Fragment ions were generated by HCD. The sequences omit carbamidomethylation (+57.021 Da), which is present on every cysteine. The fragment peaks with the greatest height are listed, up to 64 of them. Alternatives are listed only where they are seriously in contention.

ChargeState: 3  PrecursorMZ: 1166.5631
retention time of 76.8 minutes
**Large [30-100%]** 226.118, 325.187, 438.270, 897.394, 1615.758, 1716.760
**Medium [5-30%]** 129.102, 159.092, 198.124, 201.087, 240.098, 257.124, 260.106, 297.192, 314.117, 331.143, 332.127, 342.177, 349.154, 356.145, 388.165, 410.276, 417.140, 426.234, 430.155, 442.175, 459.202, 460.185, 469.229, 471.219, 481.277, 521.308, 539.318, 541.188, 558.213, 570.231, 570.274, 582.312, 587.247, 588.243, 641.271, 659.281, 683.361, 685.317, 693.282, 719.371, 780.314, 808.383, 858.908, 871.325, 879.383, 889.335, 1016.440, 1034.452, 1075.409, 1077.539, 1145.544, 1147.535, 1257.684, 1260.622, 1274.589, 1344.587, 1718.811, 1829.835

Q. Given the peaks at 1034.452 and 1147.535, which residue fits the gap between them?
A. The distance between the peaks is 113.083, which fits the residue mass of leucine or isoleucine (L/I), 113.084.

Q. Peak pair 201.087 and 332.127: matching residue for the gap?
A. Measured gap 131.040 versus residue mass 131.040: a match to methionine (M).

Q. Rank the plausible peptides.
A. EAMQQADDWLGVPQVITPEEIIHPDVDEHSV (99%)

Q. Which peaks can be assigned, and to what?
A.
* 159.092 = W immonium
* 198.124 = internal PQ-CO
* 201.087 = b2
* 226.118 = internal PQ
* 257.124 = internal QQ
* 260.106 = internal MQ
* 314.117 = b3-H2O
* 325.187 = internal VPQ
* 331.143 = internal AMQ
* 332.127 = b3
* 342.177 = y3
* 356.145 = internal PEE
* 388.165 = internal MQQ
* 417.140 = internal DDW
* 430.155 = internal QADD
* 438.270 = internal PQVI
* 442.175 = b4-H2O
* 459.202 = internal AMQQ
* 460.185 = b4
* 469.229 = internal PEEI
* 471.219 = y4
* 539.318 = internal PQVIT
* 570.231 = b5-H2O
* 582.312 = internal PEEII
* 588.243 = b5
* 641.271 = b6-H2O
* 659.281 = b6
* 685.317 = y6
* 693.282 = internal PDVDEH
* 719.371 = internal PEEIIH
* 808.383 = y14++
* 858.908 = y15++
* 871.325 = b8-H2O
* 879.383 = y8-H2O
* 889.335 = b8
* 897.394 = y8
* 1016.440 = y9-H2O
* 1034.452 = y9
* 1075.409 = b9
* 1077.539 = y19++
* 1147.535 = y10
* 1260.622 = y11
* 1344.587 = b12
* 1615.758 = y14

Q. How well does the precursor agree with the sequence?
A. The calculated value is m/z 1166.5558, and the resulting error is +6.2 ppm.